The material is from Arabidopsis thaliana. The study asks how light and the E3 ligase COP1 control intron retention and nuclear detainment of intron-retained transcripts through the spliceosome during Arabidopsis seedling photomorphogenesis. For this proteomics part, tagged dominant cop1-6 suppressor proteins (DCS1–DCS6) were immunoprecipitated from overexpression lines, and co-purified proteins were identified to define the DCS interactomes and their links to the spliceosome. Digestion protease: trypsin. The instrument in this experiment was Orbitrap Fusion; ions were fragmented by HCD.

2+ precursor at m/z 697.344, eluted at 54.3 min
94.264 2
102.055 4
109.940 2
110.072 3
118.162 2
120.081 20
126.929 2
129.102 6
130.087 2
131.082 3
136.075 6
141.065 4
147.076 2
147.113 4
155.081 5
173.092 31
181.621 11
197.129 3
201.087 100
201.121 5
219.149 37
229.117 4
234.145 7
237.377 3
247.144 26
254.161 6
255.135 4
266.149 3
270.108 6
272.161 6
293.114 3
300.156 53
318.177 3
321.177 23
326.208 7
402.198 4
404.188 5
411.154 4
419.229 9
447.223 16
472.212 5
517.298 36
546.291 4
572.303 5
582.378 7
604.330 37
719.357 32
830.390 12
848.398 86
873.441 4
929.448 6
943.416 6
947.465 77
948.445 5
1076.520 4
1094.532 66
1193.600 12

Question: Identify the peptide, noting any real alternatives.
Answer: AEVFVEDSPVSSK - very strong, 99%

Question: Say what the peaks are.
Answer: y1 = 147.113; y2 = 234.145; y3 = 321.177; y5 = 517.298; y6 = 604.330; y7 = 719.357; y8 = 848.398; y9 = 947.465; y10 = 1094.532; y11 = 1193.600; b2 = 201.087; b3 = 300.156; b4 = 447.223; b5 = 546.291; y1-H2O = 129.102; y1-NH3 = 130.087; y8-H2O = 830.390; y9-H2O = 929.448; y10-H2O = 1076.520; a2 = 173.092; a3 = 272.161; a4 = 419.229; int(PV) = 197.129; int(VF-CO) = 219.149; int(EV) = 229.117; int(VF) = 247.144; Imm-E = 102.055; Imm-F = 120.081